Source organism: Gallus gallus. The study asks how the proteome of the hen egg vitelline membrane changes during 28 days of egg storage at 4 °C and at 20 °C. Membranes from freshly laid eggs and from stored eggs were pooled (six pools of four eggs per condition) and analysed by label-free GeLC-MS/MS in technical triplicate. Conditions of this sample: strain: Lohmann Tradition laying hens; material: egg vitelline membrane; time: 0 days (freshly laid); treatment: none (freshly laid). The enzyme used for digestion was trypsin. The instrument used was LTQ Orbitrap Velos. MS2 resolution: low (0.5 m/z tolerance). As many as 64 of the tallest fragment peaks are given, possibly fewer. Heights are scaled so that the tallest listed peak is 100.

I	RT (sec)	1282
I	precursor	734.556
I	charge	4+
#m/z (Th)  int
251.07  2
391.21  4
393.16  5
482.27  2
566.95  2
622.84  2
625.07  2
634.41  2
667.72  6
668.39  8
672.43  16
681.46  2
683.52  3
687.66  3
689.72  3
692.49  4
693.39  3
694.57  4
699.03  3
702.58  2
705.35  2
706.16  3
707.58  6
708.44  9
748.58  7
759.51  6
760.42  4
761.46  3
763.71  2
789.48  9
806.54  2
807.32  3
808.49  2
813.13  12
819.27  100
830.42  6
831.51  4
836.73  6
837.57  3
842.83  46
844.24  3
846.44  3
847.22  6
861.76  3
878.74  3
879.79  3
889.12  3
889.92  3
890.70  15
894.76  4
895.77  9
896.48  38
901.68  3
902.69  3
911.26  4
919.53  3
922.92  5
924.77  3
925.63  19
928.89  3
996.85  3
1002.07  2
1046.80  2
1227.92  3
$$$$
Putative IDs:
1. YSC(+57.02)APDNHGLEDGSGQDSGSAAGTSHETK 99%
Chemical formula: C116H175N37O51S; Theoretical neutral mass: 2934.1958 Da; Share of listed intensity explained: 21%; Bond coverage: 8 of 28; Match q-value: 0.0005
Peak annotations: y(6) (702.58) | y(7) (759.51) | y(8) (830.42) | y(9) (901.68) | y(18)++ (846.44) | y(26)+++ (842.83) | y(27)+++ (895.77) | b(2) (251.07) | b(4) (482.27) | y(25)-H2O+++ or y(25)-NH3+++ (813.13) | y(8) M+1 (831.51)